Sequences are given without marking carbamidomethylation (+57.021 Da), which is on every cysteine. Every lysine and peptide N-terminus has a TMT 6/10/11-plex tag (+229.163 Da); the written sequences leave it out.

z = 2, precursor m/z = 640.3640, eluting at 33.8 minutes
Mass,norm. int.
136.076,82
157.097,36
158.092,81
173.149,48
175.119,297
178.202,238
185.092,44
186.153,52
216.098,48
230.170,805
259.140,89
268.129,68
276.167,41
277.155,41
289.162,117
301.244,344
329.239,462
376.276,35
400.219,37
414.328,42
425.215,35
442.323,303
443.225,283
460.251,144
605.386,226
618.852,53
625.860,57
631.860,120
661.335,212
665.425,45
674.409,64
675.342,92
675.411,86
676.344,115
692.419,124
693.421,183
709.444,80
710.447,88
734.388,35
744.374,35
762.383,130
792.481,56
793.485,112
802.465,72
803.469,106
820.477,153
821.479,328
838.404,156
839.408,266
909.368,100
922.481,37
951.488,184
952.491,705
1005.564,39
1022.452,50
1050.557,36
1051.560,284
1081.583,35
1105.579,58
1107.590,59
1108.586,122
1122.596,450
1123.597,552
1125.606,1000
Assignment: VIYSQPSTR
Certainty: 0.99
Elemental formula: C54[13C]4H95N14[15N]O17 | Calculated mass: 1278.7135 Da | Intensity explained: 39% | Measured neutral mass: 1278.713 Da
Identified fragments: 136.08 -> Imm-Y, 158.09 -> y1-NH3+, 175.12 -> y1+, 230.17 -> tag ion, 259.14 -> y2-NH3+, 276.17 -> y2+, 301.24 -> a1+, 329.24 -> b1+, 414.33 -> a2+, 442.32 -> b2+, 443.23 -> y4-NH3+, 460.25 -> y4+, 605.39 -> b3+, 674.41 -> b4-H2O+, 675.34 -> y6+, 692.42 -> b4+, 792.48 -> a5+, 802.47 -> b5-H2O+, 820.48 -> b5+, 838.40 -> y7+, 951.49 -> y8+

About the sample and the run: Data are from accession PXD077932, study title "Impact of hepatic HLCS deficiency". Sample source (organism): Mus musculus. Study of how liver-specific loss of the biotin ligase Hlcs, which removes all biotin-dependent carboxylation, changes the liver proteome. Livers of 24 h fasted Hlcs floxed mice injected with eGFP (control) or iCre virus were pooled in one TMT 10-plex set and fractionated into 24 fractions. Conditions of this sample: run type: fraction series; material: liver; genotype: Hlcs floxed; time: 24 h fasted; tmt mix: eGFP-injected control and iCre-injected Hlcs liver knockout; fraction: 3. Proteolysis was carried out with trypsin. Fragmentation by HCD; spectra measured on Orbitrap Fusion Lumos.